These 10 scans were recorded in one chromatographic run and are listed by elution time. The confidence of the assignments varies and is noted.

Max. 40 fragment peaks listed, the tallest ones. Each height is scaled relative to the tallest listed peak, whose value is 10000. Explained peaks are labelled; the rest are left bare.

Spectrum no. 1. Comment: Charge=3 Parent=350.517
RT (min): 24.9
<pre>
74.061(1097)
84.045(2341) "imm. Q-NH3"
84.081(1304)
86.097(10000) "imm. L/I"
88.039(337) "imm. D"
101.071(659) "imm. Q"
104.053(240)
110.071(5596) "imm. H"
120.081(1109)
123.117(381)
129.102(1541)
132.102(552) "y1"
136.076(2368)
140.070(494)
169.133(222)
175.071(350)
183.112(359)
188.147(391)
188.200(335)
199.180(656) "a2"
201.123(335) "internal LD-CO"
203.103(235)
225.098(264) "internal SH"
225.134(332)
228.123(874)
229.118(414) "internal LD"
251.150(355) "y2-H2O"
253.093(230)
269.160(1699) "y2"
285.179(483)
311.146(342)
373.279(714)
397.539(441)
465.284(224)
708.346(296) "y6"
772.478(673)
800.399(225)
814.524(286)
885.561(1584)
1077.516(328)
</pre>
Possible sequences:
#1 LLDSQSHHL: low
Precursor neutral mass: 1048.529 Da

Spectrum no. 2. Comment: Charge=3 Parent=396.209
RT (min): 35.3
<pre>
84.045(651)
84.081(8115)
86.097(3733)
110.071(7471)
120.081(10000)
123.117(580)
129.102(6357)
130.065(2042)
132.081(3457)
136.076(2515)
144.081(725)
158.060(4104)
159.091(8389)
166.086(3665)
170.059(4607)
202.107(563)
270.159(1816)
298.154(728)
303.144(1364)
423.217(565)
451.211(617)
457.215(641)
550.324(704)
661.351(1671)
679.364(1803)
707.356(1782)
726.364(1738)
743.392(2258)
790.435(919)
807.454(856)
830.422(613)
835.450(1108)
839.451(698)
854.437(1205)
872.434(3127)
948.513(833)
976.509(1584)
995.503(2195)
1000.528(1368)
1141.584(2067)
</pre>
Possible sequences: no confident match
Precursor neutral mass: 1185.605 Da

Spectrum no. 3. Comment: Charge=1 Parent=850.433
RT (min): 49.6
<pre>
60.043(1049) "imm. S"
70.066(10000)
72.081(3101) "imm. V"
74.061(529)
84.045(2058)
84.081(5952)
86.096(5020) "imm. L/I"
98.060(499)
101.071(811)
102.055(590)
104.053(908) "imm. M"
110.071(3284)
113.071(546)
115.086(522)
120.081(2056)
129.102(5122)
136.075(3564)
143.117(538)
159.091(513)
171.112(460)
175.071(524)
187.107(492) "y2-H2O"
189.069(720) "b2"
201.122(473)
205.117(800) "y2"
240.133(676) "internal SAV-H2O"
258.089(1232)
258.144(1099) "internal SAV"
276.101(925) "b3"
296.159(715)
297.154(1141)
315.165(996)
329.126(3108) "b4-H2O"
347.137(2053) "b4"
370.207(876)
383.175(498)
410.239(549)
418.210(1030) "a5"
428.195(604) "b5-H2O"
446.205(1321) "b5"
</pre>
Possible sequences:
#1 GMSAVISSV: high
From protein: E3 ubiquitin-protein ligase RNF139 (RNF139, Q8WU17) | Protein positions: 293-301 | Precursor neutral mass: 849.426 Da | Order taken from the database: G1-M2, I6-S7, S8-V9

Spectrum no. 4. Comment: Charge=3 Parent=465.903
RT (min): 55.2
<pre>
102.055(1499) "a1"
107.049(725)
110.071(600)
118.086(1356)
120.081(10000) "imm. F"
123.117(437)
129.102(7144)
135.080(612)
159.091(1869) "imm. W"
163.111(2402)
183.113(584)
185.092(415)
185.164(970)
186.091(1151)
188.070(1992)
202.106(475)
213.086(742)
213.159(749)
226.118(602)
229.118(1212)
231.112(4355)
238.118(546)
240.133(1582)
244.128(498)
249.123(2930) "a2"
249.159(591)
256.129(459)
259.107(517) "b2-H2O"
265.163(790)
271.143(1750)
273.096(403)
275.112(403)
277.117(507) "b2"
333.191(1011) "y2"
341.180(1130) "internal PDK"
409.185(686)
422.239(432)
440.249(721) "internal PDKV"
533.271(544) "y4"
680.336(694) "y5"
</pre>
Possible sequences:
#1 EFPDKVFAEKW: high
From protein: Origin recognition complex subunit 4 (ORC4, O43929) | Protein positions: 239-249 | Precursor neutral mass: 1394.687 Da | Order taken from the database: E1-F2, P3-V6, A8-E9, K10-W11

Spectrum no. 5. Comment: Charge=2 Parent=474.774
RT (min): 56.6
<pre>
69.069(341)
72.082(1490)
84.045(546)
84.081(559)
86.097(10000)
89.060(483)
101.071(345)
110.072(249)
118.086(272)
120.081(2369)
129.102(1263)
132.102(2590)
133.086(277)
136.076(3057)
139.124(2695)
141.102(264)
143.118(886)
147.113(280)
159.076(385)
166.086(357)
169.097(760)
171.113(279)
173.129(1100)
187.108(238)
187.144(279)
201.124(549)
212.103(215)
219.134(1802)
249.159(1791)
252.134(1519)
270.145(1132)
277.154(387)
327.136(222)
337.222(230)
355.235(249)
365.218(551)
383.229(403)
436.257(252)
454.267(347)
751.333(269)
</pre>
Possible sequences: unidentified
Precursor neutral mass: 947.533 Da

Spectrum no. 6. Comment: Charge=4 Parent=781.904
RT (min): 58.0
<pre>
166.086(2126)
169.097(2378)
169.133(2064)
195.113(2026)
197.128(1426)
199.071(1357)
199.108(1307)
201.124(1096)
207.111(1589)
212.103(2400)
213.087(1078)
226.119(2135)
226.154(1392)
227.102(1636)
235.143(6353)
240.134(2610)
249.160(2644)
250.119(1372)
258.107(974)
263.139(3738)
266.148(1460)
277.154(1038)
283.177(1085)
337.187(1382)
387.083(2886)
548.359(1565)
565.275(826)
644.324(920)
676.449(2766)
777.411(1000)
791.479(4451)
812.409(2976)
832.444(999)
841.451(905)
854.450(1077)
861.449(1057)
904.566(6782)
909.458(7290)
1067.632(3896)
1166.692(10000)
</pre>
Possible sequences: none found
Precursor neutral mass: 3123.587 Da

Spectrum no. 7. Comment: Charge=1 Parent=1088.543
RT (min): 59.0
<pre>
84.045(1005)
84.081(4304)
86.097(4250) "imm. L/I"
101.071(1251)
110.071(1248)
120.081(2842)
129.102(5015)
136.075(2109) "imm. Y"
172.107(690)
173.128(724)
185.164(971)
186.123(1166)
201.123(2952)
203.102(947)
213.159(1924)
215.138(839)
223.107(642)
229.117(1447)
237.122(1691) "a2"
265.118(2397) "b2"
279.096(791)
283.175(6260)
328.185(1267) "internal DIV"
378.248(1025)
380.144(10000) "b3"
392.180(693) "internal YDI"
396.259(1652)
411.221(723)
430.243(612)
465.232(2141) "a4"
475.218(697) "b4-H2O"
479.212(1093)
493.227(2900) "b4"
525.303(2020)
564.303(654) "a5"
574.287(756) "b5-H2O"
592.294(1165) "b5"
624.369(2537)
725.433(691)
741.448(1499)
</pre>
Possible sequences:
#1 TYDIVITTY: moderate
Precursor neutral mass: 1087.536 Da

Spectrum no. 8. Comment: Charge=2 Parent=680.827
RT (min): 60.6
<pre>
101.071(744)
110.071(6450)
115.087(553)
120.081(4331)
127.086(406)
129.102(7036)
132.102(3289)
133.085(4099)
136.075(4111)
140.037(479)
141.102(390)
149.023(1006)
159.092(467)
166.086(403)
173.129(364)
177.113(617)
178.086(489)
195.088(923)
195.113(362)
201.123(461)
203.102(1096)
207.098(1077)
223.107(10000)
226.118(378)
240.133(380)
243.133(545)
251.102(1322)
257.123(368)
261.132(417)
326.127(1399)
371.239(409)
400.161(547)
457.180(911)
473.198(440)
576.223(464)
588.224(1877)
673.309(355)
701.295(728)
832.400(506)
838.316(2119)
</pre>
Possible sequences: unassigned
Precursor neutral mass: 1359.639 Da

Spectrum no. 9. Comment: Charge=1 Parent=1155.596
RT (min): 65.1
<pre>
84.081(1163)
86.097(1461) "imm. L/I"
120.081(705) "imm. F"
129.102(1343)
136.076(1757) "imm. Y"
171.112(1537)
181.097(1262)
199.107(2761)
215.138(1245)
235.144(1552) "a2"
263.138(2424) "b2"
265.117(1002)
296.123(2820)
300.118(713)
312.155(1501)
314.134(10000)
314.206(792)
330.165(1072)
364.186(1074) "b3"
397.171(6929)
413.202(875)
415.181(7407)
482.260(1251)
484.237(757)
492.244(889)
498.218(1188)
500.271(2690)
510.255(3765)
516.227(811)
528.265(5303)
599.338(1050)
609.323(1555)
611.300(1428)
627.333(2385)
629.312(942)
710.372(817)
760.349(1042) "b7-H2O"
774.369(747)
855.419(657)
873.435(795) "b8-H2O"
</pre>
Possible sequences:
#1 VYTPTDTLVF: low
Precursor neutral mass: 1154.589 Da

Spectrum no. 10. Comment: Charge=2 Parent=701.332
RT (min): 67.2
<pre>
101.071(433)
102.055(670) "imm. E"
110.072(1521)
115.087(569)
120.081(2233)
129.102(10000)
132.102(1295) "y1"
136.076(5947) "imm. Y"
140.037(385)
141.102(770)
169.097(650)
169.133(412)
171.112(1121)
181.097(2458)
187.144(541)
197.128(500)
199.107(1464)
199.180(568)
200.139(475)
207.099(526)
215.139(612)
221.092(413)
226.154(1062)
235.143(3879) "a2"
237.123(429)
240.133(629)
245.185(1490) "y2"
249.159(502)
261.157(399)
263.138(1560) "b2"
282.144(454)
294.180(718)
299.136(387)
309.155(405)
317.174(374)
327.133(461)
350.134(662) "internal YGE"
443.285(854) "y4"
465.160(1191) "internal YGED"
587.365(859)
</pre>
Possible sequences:
#1 YVYGEDMTPTLL: moderate
Precursor neutral mass: 1400.649 Da

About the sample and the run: The biological source of the sample is Homo sapiens. Immunopeptidomics study profiling the HLA class I ligandome (peptides presented by HLA class I) of the colorectal cancer cell line HCT15 carrying beta-2-microglobulin (HCT15/b2m). HLA class I complexes were immunoprecipitated with the W6/32 antibody and the eluted peptides analysed by LC-MS/MS; a single run is deposited. Prep note: protease digestion skipped. Acquisition was done on Q Exactive.